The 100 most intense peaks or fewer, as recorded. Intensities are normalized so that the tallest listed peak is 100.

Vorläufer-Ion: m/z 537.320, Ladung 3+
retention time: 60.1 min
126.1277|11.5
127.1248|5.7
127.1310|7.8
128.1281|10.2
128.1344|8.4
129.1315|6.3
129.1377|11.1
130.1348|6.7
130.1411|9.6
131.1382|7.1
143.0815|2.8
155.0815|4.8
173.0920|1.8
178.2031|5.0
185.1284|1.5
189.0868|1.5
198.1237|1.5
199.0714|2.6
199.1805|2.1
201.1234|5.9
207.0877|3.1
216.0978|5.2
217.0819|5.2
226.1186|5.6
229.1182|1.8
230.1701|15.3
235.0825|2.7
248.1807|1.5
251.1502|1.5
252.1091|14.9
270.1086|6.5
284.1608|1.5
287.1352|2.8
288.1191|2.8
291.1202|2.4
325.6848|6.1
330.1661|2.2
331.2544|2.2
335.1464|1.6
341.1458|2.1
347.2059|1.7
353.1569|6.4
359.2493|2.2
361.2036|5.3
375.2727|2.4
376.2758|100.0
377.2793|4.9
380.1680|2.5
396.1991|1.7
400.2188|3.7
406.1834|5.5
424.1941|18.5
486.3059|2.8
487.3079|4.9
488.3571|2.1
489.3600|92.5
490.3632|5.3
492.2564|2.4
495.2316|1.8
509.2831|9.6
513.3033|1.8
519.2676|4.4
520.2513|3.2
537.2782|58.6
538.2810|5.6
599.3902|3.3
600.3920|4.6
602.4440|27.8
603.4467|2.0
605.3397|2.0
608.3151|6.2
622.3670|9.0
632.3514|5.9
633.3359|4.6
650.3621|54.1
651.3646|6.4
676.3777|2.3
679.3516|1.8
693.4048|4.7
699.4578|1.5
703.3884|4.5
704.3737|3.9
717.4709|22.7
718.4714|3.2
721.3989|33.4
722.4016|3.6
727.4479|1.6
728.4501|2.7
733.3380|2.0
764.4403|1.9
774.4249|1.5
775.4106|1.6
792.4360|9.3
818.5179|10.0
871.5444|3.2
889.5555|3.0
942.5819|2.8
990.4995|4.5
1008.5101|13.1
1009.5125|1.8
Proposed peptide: HNTALLAATDLLK[TMT6plex] - 0.99
Theoretical neutral mass: 1608.9402 Da
Bond coverage: 10 of 12
From protein: Ubiquinone biosynthesis monooxygenase COQ6, mitochondrial (Coq6, Q8R1S0)
Protein positions: 427-439
Organism: Mus musculus
Measured neutral mass: 1608.938 Da
Assignments:
- y1, 376.2758
- y2, 489.3600
- b6, 650.3621
- b7, 721.3989
- y3, 602.4440
- y4, 717.4709
- b4, 424.1941
- intact tag, 230.1701
- b2, 252.1091
- b10, 1008.5101
- reporter ion, 126.1277
- reporter ion, 129.1377
- reporter ion, 128.1281
- y5, 818.5179
- reporter ion, 130.1411
- b8, 792.4360
- a6, 622.3670
- reporter ion, 128.1344
- reporter ion, 127.1310
- reporter ion, 131.1382
- reporter ion, 130.1348
- int ATD-H2O, 270.1086
- b6 isotope, 651.3646
- b3, 353.1569
- reporter ion, 129.1315
- b6++, 325.6848
- b6-H2O, 632.3514
- int DL-CO, 201.1234
- reporter ion, 127.1248
- b4-H2O, 406.1834
- y2 isotope, 490.3632
- b7++, 361.2036
- int NT, 216.0978
- int TD, 217.0819
- y1 isotope, 377.2793
- int TA-H2O, 155.0815
- a7, 693.4048
- b6-NH3, 633.3359
- b7-H2O, 703.3884
- b10-H2O, 990.4995
- b5-H2O, 519.2676
- b7-NH3, 704.3737
- int NTAL, 400.2188
- b7 isotope, 722.4016
- y4 isotope, 718.4714
- y6-H2O, 871.5444
- b5-NH3, 520.2513
- y6, 889.5555
- y7-H2O, 942.5819
- int NTA, 287.1352
- int ATD, 288.1191
- int AA, 143.0815
- b2-NH3, 235.0825
- int TD-H2O, 199.0714
- y1-NH3, 359.2493
- int TDL, 330.1661
- y3 isotope, 603.4467
- a8, 764.4403
- int DL, 229.1182
- int TA, 173.0920
- b10 isotope, 1009.5125
- a4, 396.1991
- b3-H2O, 335.1464
- b8-NH3, 775.4106
- y4-H2O, 699.4578
- int AL, 185.1284
- int TD-CO, 189.0868
- b8-H2O, 774.4249

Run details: Taxon: Mus musculus. The sample: run type: fraction series; material: liver; genotype: Hlcs floxed; time: 24 h fasted; tmt mix: eGFP-injected control and iCre-injected Hlcs liver knockout; fraction: 3. The proteins were cleaved with trypsin. Fragmentation by HCD; spectra measured on Orbitrap Fusion Lumos.